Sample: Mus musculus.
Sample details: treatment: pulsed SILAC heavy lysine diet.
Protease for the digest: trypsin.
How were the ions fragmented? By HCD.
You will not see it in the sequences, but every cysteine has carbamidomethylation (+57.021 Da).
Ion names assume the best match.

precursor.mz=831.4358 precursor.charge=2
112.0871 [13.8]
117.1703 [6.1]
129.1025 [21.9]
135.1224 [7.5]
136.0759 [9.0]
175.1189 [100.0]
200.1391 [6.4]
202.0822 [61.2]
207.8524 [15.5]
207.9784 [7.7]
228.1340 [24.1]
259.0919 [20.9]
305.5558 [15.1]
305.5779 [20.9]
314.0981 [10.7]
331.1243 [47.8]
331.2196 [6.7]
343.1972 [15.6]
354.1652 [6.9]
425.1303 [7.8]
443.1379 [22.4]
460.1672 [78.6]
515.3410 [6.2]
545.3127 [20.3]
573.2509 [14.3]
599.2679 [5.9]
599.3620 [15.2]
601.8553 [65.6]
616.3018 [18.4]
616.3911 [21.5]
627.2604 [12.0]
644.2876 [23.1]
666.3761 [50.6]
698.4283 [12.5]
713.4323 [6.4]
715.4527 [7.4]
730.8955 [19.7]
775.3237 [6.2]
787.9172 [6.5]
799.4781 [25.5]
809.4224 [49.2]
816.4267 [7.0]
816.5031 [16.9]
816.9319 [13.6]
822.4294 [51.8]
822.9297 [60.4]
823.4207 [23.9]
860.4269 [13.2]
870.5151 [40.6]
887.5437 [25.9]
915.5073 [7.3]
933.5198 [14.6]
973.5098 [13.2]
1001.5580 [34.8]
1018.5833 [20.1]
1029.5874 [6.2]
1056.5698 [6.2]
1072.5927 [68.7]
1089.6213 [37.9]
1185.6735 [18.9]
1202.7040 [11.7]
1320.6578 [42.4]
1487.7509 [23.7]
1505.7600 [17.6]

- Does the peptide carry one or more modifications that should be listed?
  No, none to report.

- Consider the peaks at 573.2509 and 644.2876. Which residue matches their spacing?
  A residue mass of 71.0371, that of alanine (A), matches the observed gap of 71.0367.

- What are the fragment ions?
  y1 175.1189, y2 331.2196, y4 515.3410, y5 616.3911, y6 715.4527, y7 816.5031, y8 887.5437, y9 1018.5833, y10 1089.6213, y10^2+ 545.3127, y11 1202.7040, y11^2+ 601.8553, y12^2+ 666.3761, y13^2+ 730.8955, y14^2+ 787.9172, b2 202.0822, b3 331.1243, b4 460.1672, b5 573.2509, b6 644.2876, b7 775.3237, b14 1487.7509, y5-NH3 599.3620, y6-NH3 698.4283, y7-NH3 799.4781, y8-NH3 870.5151, y9-NH3 1001.5580, y10-NH3 1072.5927, y11-NH3 1185.6735, b3-NH3 314.0981, b4-NH3 443.1379, b6-NH3 627.2604, precursor-H2O^2+ 822.4294, int. EE 259.0919, immonium R-NH3 112.0871, precursor-H2O^2+ isotope 822.9297

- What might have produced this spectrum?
  SNEEIAMATVTALRR 99%

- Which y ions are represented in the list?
  y1, y2, y4, y5, y6, y7, y8, y9, y10, y11, y12, y13 and y14.

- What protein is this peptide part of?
  Fructose-bisphosphate aldolase A (Aldoa, P05064), residues 245 to 259; number of other genes with the same peptide: 1.

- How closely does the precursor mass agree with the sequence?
  Error in ppm: +0.2 (calculated m/z 831.4356).

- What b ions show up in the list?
  b2, b3, b4, b5, b6, b7 and b14.